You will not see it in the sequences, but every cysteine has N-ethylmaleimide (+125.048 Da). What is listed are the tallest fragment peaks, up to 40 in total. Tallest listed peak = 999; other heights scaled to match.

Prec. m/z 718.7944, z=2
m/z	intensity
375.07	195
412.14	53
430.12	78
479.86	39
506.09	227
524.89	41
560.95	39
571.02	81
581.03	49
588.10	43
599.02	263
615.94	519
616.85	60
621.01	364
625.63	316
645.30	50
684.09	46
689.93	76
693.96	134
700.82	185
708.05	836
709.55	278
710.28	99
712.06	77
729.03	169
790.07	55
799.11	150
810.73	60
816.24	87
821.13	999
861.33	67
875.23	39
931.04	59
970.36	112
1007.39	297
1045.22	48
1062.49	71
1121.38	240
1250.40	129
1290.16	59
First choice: GEENWLSDMCK (prob. 0.99)
Formula: C60H89N15O22S2
Precursor error: -0.4 ppm
Explained intensity: 81%
Measured neutral mass: 1435.574 Da
Labelled peaks: 821.13 is y6; 708.05 is y5; 615.94 is b5; 621.01 is y4; 625.63 is y9++; 1007.39 is y7; 709.55 is precursor-H2O++; 599.02 is b5-NH3; 1121.38 is y8; 506.09 is y3; 375.07 is y2; 729.03 is b6; 799.11 is b7-NH3; 1250.40 is y9; 816.24 is b7; 430.12 is b4; 712.06 is b6-NH3; 1062.49 is b9; 616.85 is b5 13C; 412.14 is b4-H2O; 1045.22 is b9-NH3; 588.10 is a5

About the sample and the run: Digestion enzyme: trypsin. Acquisition: CID on Orbitrap Fusion Lumos. Expect fragment mass errors of up to 0.5 m/z.